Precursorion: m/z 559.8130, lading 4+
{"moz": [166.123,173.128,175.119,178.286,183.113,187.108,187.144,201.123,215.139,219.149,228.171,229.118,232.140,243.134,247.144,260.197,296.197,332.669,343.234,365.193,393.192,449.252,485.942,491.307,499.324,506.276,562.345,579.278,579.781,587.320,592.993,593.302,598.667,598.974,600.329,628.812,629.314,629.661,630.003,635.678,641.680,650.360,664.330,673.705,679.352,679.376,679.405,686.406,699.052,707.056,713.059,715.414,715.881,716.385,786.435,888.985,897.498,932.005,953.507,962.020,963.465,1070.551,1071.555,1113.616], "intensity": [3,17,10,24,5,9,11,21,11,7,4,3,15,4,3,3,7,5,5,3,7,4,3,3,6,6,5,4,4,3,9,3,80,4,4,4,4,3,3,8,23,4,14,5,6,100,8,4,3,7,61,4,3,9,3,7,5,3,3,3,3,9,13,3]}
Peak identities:
175.119	y1 +R
686.406	y6
897.498	y16^2
598.667	y16^3
962.020	y17^2 +E
641.680	y17^3
679.376	y18^3 +L
713.059	y19^3 +T
201.123	b2 +VT
600.329	b11^2
953.507	b18^2
888.985	y16-NH3^2
183.113	b2-H2O
296.197	b3-H2O
173.128	a2
187.144	internal TL-CO
215.139	internal TL
243.134	internal LE
First choice: VTLEPLERGFGHTLGNALRR (fairly confident)
Mods: none | Elemental formula: C98H162N32O28 | Calculated monoisotopic mass: 2235.2236 Da | Bond coverage: 8 of 19 | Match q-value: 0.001 | Species: Escherichia coli

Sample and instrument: Species: Escherichia coli. Sample details: run type: fraction series; strain: K12; material: affinity pull-down eluate from cell lysate; genotype: SPA-tagged nusG; treatment: anti-FLAG pull-down, bait NusG; extract: sulfo-SDA crosslinked tryptic peptides, peptide size exclusion fraction; fraction: SEC fraction 07. Peptides were produced with trypsin as the protease. Acquired on Orbitrap Fusion Lumos.